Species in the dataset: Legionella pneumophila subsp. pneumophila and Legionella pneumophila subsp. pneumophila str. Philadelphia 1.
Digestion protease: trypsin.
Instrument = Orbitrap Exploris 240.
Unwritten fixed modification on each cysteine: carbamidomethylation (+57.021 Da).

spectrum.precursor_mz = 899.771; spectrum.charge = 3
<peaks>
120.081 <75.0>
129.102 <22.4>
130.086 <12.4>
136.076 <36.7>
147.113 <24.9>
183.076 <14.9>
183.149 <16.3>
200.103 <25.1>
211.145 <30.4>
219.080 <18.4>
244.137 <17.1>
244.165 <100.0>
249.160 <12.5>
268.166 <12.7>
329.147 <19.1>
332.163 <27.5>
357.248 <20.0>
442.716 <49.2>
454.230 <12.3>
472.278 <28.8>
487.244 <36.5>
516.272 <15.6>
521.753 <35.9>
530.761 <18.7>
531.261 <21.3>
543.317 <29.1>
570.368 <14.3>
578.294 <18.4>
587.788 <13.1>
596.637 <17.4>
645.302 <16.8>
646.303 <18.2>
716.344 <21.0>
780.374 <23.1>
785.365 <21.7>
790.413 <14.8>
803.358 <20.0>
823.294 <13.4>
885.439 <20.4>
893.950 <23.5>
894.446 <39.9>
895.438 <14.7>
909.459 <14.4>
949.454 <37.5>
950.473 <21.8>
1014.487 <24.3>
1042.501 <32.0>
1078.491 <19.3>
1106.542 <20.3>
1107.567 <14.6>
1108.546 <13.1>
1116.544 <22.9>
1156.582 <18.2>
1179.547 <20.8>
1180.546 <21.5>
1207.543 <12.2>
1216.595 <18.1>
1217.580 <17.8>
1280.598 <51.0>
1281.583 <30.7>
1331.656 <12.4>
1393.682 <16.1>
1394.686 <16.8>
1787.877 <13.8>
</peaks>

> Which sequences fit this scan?
M[+15.9949]ALQNAASVASLMLTTECM[+15.9949]VADLPK - 99%

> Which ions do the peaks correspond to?
129.102,y1-H2O
130.086,y1-NH3
147.113,y1
219.080,b2
244.165,y2
268.166,b3-CH4SO
332.163,b3
357.248,y3
472.278,y4
543.317,y5
645.302,b6
716.344,b7
785.365,b8-H2O
803.358,b8
949.454,y8
1042.501,b11-H2O
1078.491,y9
1156.582,b12-NH3
1179.547,y10
1180.546,y10 M+1
1216.595,y11-CH4SO
1280.598,y11
1393.682,y12
1394.686,y12 M+1

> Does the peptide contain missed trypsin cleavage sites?
No.